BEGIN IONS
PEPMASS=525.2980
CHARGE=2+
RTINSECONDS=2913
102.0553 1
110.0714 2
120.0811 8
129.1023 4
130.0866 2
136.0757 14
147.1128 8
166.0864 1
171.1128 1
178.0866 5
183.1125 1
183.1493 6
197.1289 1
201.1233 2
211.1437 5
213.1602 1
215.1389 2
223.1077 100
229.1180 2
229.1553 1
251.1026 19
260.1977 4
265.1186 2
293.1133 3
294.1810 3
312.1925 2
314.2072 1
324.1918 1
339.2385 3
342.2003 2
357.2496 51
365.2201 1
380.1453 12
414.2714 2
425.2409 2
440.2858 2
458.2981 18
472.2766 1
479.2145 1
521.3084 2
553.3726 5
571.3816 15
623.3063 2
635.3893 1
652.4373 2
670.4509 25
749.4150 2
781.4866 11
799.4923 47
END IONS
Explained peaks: {"y1 +K": 147.1128, "y2 +L": 260.1977, "y3 +P": 357.2496, "y4 +T": 458.2981, "y5 +L": 571.3816, "y6 +V": 670.4509, "y7 +E": 799.4923, "b2 +SY": 251.1026, "b3 +E": 380.1453, "b4 +V": 479.2145, "y1-H2O": 129.1023, "y1-NH3": 130.0866, "y3-H2O": 339.2385, "y4-H2O": 440.2858, "y5-H2O": 553.3726, "y6-H2O": 652.4373, "y7-H2O": 781.4866, "a2": 223.1077, "int PL-CO": 183.1493, "int LT-H2O": 197.1289, "int EV-CO": 201.1233, "int PL": 211.1437, "int VL": 213.1602, "int LT": 215.1389, "int EV": 229.1180, "int YE-CO": 265.1186, "int YE": 293.1133, "int LTP-H2O": 294.1810, "int LTP": 312.1925, "int VLT": 314.2072, "int EVL-H2O": 324.1918, "int EVL": 342.2003, "imm E": 102.0553, "imm Y": 136.0757}
Possible sequences:
  SYEVLTPLK: confident
Chemical formula: C49H80N10O15; Intensity explained: 92%; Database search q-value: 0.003; Source protein: Amelogenin, X isoform (AMELX, Q99217); Residues whose order the peaks leave open: S1-Y2

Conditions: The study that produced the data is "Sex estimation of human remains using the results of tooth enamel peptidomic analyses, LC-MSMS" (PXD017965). The biological material was derived from Homo sapiens. Conditions of this sample: material: tooth enamel (archaeological remains). There was no protease digestion in this experiment. Instrument used: Q Exactive.